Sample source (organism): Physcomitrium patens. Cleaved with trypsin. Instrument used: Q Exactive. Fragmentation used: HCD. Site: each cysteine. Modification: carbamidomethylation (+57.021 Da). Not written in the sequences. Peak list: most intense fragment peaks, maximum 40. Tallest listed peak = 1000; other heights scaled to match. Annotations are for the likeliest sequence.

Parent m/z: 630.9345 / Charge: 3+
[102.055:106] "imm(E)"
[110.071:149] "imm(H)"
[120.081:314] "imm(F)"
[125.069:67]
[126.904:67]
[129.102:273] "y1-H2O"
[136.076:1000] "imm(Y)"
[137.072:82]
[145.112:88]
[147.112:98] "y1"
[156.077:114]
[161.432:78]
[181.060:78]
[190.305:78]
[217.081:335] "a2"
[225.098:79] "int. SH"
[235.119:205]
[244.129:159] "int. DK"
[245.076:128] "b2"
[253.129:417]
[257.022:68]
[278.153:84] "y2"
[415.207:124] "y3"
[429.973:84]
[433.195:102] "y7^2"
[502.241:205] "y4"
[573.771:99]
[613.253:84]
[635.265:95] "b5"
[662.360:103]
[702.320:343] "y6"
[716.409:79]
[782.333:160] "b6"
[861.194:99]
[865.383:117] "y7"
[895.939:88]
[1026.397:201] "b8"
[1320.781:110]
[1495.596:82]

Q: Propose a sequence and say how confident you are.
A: DEDKFFEDYAESHMK (confidence 99%)

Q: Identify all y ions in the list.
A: y1, y2, y3, y4, y6 and y7.

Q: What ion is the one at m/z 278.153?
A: m/z 278.153 represents y2, namely the last 2 residues (MK), charge 1+.

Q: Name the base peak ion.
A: m/z 136.076 is labelled imm(Y), which refers to the immonium ion of tyrosine.

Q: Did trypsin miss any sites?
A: Missed sites: 1, after K4.